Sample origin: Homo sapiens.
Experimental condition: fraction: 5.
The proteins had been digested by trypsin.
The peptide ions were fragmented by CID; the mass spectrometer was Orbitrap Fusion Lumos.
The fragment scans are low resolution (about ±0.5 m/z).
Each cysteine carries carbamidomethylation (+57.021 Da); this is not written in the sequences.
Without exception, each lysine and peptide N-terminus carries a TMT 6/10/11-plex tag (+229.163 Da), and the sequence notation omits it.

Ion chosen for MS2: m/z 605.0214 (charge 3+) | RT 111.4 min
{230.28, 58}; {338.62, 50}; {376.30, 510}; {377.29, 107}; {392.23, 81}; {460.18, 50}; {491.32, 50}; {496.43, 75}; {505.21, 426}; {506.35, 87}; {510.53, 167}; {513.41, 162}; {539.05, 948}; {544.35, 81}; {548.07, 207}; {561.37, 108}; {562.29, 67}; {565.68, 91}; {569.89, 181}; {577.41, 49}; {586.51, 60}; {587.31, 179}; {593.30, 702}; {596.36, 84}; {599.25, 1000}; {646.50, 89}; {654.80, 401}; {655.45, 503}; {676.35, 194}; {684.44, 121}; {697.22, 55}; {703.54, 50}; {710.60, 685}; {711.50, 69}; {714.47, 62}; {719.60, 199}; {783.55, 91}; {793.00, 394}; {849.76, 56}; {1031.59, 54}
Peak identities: y1 +K = 376.30 | y2 +E = 505.21 | b8++ = 548.07 | b10++ +LT = 654.80 | b4-H2O = 684.44 | b7-H2O++ = 510.53 | b11-H2O++ = 710.60 | b8-H2O++ or b3 = 539.05 | b11++ or y4 = 719.60 | parent-H2O+++ = 599.25 | y1 isotope = 377.29 | y2 isotope = 506.35
Assignment: VPIYFSTGLTEK
How sure: 90%
Calculated mass: 1812.0439 Da | Mass error: -0.8 ppm | Matched intensity: 56% | Backbone bonds with an ion: 3 of 11 | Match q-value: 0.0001 | Protein's organism: Homo sapiens | Measured neutral mass: 1812.042 Da